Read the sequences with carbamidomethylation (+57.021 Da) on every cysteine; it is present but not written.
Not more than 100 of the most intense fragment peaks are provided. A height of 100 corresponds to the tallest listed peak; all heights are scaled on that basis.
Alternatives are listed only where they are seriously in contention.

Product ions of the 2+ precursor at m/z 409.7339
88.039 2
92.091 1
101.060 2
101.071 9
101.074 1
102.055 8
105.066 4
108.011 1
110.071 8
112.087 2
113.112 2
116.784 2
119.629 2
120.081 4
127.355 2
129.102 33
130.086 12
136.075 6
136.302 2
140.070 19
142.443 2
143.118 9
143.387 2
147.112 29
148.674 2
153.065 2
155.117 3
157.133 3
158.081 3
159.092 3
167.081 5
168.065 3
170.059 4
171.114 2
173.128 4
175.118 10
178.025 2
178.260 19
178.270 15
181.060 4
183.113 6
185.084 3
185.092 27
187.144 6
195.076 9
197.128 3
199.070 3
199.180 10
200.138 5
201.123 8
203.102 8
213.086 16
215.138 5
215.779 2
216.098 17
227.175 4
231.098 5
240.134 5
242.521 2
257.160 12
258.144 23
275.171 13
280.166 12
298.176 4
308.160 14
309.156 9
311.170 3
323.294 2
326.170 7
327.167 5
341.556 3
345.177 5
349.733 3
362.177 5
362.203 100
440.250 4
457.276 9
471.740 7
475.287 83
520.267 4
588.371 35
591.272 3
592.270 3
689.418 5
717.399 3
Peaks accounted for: 147.112 -> y1, 275.171 -> y2, 362.203 -> y3, 475.287 -> y4, 588.371 -> y5, 689.418 -> y6, 231.098 -> b2, 129.102 -> y1-H2O, 130.086 -> y1-NH3, 257.160 -> y2-H2O, 258.144 -> y2-NH3, 345.177 -> y3-NH3, 457.276 -> y4-H2O, 213.086 -> b2-H2O, 326.170 -> b3-H2O, 102.055 -> a1, 203.102 -> a2, 173.128 -> internal LS-CO, 183.113 -> internal LS-H2O, 187.144 -> internal TI-CO, 197.128 -> internal TI-H2O, 199.180 -> internal IL-CO, 201.123 -> internal LS, 215.138 -> internal TI, 216.098 -> internal SQ, 227.175 -> internal IL, 101.071 -> imm(Q)
Top candidate: ETILSQK
How sure: 98%
Theoretical neutral mass: 817.4545 Da
Neutral mass: 817.453 Da
Stretches of unproven order: none

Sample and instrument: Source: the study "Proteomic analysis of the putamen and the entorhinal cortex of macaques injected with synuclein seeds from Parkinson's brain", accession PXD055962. Experimental condition: organism: Papio (baboon). Cleaved with trypsin. These are HCD spectra acquired on Orbitrap Fusion Lumos.